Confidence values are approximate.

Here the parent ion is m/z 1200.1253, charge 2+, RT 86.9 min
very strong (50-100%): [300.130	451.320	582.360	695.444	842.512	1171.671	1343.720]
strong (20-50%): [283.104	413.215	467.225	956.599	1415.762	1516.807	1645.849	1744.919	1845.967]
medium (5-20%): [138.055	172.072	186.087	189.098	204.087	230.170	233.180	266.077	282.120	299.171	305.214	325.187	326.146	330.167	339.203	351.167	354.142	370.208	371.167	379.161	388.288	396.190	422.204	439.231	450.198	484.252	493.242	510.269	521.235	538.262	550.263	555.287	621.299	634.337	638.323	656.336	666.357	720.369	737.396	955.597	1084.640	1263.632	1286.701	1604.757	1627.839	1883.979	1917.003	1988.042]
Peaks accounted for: y1 451.320, y2 582.360, y3 695.444, y4 842.512, y5 955.597, y6 1084.640, y7 1171.671, y8 1286.701, y9 1343.720, b2 172.072, b3 300.130, b4 413.215, b5 484.252, b6 555.287, b7 656.336, b3-H2O 282.120, b3-NH3 283.104, b4-NH3 396.190, b5-NH3 467.225, b6-NH3 538.262, b7-H2O 638.323, b8-H2O 737.396, internal-GQ 186.087, internal-GQL 299.171, internal-TVE 330.167, internal-GQLA 370.208, cleaved tag 305.214
ID: NGQLAATVETAGDSELFLMK(tmtpro) - 0.99
Mods: a TMTpro tag on K20; Theoretical neutral mass: 2398.2375 Da; Mass error: -0.6 ppm; Intensity explained: 63%; Cleavages seen: 15 of 19; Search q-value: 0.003; Order not shown by the fragments: N1-G2, V8-A11

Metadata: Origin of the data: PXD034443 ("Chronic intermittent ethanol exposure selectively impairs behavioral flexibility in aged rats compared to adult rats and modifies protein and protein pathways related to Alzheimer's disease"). Species: Rattus norvegicus. Sample details: material: hippocampus; time: aged (70 weeks old at start); tmt mix: ethanol gavage and water gavage rats; fraction: 16. The enzyme used for digestion was trypsin. The instrument in this experiment was Q Exactive HF.